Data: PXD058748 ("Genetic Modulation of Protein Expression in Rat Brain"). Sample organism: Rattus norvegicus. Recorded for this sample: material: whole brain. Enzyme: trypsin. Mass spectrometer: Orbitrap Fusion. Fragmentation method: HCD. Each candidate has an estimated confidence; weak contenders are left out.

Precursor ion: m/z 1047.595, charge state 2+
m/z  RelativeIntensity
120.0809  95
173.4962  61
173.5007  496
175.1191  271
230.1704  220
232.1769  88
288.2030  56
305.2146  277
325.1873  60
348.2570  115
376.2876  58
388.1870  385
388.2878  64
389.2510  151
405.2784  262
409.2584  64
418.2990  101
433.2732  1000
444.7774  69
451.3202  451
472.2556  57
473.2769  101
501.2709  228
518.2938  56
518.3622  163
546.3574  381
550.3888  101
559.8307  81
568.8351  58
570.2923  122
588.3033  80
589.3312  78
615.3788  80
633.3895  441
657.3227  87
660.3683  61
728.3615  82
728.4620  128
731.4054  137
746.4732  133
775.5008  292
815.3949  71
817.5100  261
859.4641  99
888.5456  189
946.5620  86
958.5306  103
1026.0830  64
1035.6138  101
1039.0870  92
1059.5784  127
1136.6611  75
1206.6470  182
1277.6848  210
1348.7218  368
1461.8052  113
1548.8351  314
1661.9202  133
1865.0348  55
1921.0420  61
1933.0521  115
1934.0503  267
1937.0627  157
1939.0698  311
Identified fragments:
- y1+ +R, 175.1191
- y2+ +L, 288.2030
- y3+ +T, 389.2510
- y4+ +E, 518.2938
- y5+ +A, 589.3312
- y6+ +A, 660.3683
- y7+ +A, 731.4054
- y8+ +Q, 859.4641
- y9+ +V, 958.5306
- y10+ +T, 1059.5784
- y11+ +F, 1206.6470
- y12+ +A, 1277.6848
- y13+ +A, 1348.7218
- y14+ +I, 1461.8052
- y15+ +S, 1548.8351
- y16+ +I, 1661.9202
- b1+ +[TMTpro]-Q, 433.2732
- b2+ +I, 546.3574
- b3+ +S, 633.3895
- b4+ +I, 746.4732
- b5+ +A, 817.5100
- b6+ +A, 888.5456
- b7+ +F, 1035.6138
- b8+ +T, 1136.6611
- y4-NH3+, 501.2709
- b3-H2O+, 615.3788
- b4-H2O+, 728.4620
- a1+, 405.2784
- a2+, 518.3622
- parent-NH3++, 1039.0870
- Imm-F, 120.0809
- whole tag, 305.2146
Possible identities: {"[TMTpro]-QISIAAFTVQAAAETLR": 0.99}
Formula: C87[13C]7H157N23[15N]2O28; Monoisotopic mass: 2093.1805 Da; Share of listed intensity explained: 59%; Bonds covered: 16 of 16; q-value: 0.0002; Protein match: Glutamate carboxypeptidase 2 (Folh1, P70627); Position in protein: 733-749; Measured neutral mass: 2093.175 Da